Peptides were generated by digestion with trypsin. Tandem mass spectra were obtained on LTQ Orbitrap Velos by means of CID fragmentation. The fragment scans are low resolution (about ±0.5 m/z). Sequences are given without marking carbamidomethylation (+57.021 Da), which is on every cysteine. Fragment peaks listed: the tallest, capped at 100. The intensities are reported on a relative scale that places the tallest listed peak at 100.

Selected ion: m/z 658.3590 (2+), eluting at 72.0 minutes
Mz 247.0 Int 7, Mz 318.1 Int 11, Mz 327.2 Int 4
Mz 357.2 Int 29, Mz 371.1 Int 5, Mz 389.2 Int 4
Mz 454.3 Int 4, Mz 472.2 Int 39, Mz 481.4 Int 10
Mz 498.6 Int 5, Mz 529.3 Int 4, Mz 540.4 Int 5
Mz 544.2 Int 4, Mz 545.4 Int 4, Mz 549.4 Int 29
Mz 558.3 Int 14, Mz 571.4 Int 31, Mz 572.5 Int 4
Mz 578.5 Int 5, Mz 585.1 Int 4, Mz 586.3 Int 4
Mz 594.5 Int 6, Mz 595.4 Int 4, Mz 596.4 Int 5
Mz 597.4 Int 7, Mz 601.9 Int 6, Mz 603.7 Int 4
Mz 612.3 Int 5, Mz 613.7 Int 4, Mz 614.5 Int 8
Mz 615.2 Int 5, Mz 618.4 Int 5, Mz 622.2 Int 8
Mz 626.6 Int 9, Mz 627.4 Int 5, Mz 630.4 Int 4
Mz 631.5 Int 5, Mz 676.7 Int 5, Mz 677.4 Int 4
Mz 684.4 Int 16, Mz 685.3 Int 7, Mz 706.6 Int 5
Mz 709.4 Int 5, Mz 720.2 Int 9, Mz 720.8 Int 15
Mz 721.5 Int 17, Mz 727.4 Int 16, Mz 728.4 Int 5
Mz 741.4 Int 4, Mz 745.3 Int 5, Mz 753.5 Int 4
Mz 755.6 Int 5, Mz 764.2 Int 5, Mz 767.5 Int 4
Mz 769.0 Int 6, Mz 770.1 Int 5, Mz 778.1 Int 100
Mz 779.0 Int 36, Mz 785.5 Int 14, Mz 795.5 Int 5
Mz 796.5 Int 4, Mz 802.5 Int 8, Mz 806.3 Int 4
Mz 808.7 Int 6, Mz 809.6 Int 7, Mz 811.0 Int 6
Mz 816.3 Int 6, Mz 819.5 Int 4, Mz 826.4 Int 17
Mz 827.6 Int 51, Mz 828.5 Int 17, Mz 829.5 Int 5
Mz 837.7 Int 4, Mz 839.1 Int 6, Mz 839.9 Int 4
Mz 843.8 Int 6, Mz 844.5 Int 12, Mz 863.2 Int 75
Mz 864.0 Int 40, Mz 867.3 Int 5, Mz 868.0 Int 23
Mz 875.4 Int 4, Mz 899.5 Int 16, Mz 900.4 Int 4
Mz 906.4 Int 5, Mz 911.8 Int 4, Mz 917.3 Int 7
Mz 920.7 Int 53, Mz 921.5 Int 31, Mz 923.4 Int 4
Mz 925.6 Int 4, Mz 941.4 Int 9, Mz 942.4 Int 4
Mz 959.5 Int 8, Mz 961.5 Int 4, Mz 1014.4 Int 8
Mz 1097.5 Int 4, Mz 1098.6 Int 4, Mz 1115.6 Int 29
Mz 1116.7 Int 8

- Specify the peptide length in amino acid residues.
  It contains 12 residues.

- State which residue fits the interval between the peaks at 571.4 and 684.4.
  Between the peaks lies a gap of 113.0, matching leucine or isoleucine (L/I), for which the residue mass is 113.1.

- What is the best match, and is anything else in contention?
  SLTDNTLVDPLK - very high

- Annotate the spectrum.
  357.2	y3
472.2	y4
571.4	y5
684.4	y6
785.5	y7
899.5	y8
1014.4	y9
1115.6	y10
558.3	y10²⁺
745.3	b7
844.5	b8
959.5	b9
767.5	y7-H2O
1097.5	y10-H2O
549.4	y10-H2O²⁺
727.4	b7-H2O
826.4	b8-H2O
941.4	b9-H2O
389.2	a4
572.5	y5+i
685.3	y6+i
900.4	y8+i
1116.7	y10+i

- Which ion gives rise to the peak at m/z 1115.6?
  The ion y10 accounts for m/z 1115.6: the last 10 residues (TDNTLVDPLK), charge 1+.

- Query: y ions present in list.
  y3, y4, y5, y6, y7, y8, y9 and y10.

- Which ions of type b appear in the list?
  b7, b8 and b9.